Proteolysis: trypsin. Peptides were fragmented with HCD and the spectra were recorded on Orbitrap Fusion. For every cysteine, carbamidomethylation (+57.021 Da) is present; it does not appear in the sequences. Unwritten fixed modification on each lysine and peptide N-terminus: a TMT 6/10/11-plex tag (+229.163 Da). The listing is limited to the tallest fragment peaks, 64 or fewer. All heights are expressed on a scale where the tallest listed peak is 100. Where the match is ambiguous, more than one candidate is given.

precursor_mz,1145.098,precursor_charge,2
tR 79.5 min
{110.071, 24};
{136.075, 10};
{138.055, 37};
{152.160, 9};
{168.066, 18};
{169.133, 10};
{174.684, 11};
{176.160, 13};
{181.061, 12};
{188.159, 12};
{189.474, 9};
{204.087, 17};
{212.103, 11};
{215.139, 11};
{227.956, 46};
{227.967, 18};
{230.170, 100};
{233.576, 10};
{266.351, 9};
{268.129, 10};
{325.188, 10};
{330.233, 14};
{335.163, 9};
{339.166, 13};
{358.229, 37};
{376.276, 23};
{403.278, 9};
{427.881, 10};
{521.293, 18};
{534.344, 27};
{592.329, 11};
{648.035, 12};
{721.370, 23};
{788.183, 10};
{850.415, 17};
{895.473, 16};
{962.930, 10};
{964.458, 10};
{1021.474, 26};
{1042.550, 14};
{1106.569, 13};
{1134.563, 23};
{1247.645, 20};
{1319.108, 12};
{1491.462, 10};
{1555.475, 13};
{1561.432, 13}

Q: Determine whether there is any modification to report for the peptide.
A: None to report.

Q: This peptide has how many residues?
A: The peptide is 16 residues long.

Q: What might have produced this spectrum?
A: QYAEENGLLFMETSAK (very strong, 99%)

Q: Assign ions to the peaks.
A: 376.276: y1; 534.344: y3; 895.473: y6; 1042.550: y7; 358.229: b1; 521.293: b2; 592.329: b3; 721.370: b4; 850.415: b5; 964.458: b6; 1021.474: b7; 1134.563: b8; 1247.645: b9; 330.233: a1; 1106.569: a8; 136.075: imm(Y); 230.170: cleaved tag

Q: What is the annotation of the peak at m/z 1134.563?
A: The ion observed at m/z 1134.563 is b8. It represents the first 8 residues (QYAEENGL), charge 1+.

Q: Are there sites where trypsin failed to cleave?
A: There are none.

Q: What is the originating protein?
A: Ras-related protein Rab5 (Rab5, Q9V3I2), residues 159 to 174.

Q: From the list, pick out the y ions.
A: y1, y3, y6 and y7.